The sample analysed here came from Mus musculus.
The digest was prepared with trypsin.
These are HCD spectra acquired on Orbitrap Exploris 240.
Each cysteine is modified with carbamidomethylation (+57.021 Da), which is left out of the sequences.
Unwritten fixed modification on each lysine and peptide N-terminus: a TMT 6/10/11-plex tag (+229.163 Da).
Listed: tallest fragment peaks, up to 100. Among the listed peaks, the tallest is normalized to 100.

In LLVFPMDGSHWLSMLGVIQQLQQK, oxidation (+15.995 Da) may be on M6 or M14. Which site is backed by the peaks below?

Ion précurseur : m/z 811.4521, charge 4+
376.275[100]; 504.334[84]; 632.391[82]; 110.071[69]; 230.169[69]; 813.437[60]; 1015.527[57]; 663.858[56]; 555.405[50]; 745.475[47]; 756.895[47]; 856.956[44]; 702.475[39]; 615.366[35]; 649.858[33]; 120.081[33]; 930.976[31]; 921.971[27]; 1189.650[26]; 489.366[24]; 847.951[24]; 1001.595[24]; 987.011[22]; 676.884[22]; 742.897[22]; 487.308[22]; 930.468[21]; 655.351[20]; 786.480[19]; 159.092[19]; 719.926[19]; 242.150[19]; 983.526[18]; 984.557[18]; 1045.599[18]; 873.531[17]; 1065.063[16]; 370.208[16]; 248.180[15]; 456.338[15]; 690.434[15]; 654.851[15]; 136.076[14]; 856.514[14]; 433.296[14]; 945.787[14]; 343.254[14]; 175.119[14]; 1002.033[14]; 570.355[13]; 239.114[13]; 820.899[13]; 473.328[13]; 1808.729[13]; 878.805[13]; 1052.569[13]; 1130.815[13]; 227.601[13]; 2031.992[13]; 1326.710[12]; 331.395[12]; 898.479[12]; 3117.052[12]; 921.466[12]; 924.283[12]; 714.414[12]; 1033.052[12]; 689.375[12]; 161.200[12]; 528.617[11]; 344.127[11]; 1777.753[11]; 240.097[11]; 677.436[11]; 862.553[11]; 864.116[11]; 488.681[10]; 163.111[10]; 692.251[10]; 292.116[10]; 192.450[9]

The peptide is LLVFPMDGSHWLSM[Oxidation]LGVIQQLQQK; the site is M14. b10++ at 663.858, b11++ at 756.895 and b12++ at 813.437 can be matched with the modification on M14, but not with it on M6.

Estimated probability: 0.99
Identified fragments:
110.071 → immonium H
120.081 → immonium F
159.092 → immonium W
230.169 → cleaved tag
242.150 → IQ internal
343.254 → b1+
344.127 → PMD internal
370.208 → IQQ internal
376.275 → y1+
456.338 → b2+
487.308 → y2-NH3+
504.334 → y2+
555.405 → b3+
615.366 → y3-NH3+
632.391 → y3+
654.851 → b10-H2O++
655.351 → b10-H2O++ isotope
663.858 → b10++
702.475 → b4+
745.475 → y4+
756.895 → b11++
813.437 → b12++
847.951 → b13-H2O++
856.514 → y5-NH3+
856.956 → b13++
873.531 → y5+
921.466 → b14-H2O++
930.468 → b14++
930.976 → b14++ isotope
984.557 → y6-NH3+
987.011 → b15++
1001.595 → y6+
1015.527 → b16++
1045.599 → b7+
1065.063 → b17++
1189.650 → b9+
1326.710 → b10+